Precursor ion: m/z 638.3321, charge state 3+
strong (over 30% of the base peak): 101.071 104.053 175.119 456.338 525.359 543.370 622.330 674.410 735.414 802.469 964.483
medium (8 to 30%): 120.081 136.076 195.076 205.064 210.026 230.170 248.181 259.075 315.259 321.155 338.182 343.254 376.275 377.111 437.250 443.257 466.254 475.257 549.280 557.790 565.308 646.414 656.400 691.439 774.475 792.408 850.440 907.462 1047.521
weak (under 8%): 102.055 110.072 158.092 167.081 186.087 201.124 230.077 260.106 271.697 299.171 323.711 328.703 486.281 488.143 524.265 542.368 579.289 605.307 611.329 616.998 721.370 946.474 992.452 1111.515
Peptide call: (tmt)-IISMQM(ox)GGDLGQVYR
Confidence in the match: near certain, 99%
Chemical formula: C79[13C]4H138N21[15N]O25S2 | Theoretical neutral mass: 1911.9749 Da | Intensity explained: 80% | Bond coverage: 14 of 14 | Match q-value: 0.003 | Protein match: Arginine kinase (Q9NH48) | Order taken from the database: none
Identified fragments: 101.071 imm(Q) | 104.053 imm(M) | 136.076 imm(Y) | 158.092 y_1-NH3 | 175.119 y_1 | 186.087 int. GQ | 201.124 int. IS | 205.064 int. M(ox)G | 230.077 int. GGD | 230.170 whole tag | 260.106 int. MQ | 299.171 int. LGQ | 315.259 a_1 | 321.155 y_2-NH3 | 338.182 y_2 | 343.254 b_1 | 377.111 int. M(ox)GGD | 437.250 y_3 | 456.338 b_2 | 525.359 b_3-H2O | 543.370 b_3 | 565.308 y_4 | 605.307 y_5-NH3 | 616.998 precursor-CH4SO+++ | 622.330 y_5 | 646.414 a_4 | 656.400 b_4-H2O | 674.410 b_4 | 735.414 y_6 | 774.475 a_5 | 802.469 b_5 | 850.440 y_7 | 907.462 y_8 | 946.474 y_9-H2O | 964.483 y_9 | 1047.521 y_10-CH4SO | 1111.515 y_10

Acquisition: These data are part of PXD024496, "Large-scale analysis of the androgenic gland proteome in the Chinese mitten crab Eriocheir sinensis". Source species: Eriocheir sinensis. Proteins were proteolysed with trypsin. MS2 spectra: HCD, acquired on Q Exactive HF.